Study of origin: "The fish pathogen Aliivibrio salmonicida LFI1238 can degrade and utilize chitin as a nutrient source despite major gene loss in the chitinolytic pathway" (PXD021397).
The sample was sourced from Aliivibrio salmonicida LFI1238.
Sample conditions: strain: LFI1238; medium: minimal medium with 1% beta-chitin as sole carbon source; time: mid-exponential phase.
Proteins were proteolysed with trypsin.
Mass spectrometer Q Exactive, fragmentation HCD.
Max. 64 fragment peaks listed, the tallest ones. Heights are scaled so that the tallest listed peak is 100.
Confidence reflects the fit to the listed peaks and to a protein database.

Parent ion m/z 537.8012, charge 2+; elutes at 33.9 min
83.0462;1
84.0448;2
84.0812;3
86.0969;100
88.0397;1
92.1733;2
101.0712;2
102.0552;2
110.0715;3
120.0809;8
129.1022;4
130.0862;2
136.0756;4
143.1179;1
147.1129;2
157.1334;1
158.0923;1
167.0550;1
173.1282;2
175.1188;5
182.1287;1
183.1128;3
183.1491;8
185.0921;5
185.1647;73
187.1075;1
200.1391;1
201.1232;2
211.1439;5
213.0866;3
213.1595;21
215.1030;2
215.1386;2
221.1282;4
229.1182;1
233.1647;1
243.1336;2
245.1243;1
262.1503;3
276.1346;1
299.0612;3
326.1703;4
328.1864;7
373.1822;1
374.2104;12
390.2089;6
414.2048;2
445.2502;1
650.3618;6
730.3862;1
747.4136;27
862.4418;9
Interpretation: LVDPLFQSR (confidence 99%)
Calculated monoisotopic mass: 1073.5869 Da
Intensity explained: 86%
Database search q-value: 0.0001
Organism: Aliivibrio salmonicida
Precursor neutral mass: 1073.588 Da
Order not fixed by the main ion series: L1-V2, L5-F6
Interpreted peaks:
  84.0448 immonium Q-NH3
  86.0969 immonium L/I
  88.0397 immonium D
  101.0712 immonium Q
  120.0809 immonium F
  158.0923 y1-NH3
  175.1188 y1
  183.1491 internal-PL-CO
  185.0921 internal-DP-CO
  185.1647 a2
  187.1075 internal-VD-CO
  211.1439 internal-PL
  213.0866 internal-DP
  213.1595 b2
  215.1030 internal-VD
  245.1243 y2-NH3
  262.1503 y2
  276.1346 internal-FQ
  326.1703 internal-DPL
  328.1864 b3
  373.1822 y3-NH3
  374.2104 y6 2+
  390.2089 y3
  650.3618 y5
  730.3862 y6-NH3
  747.4136 y6
  862.4418 y7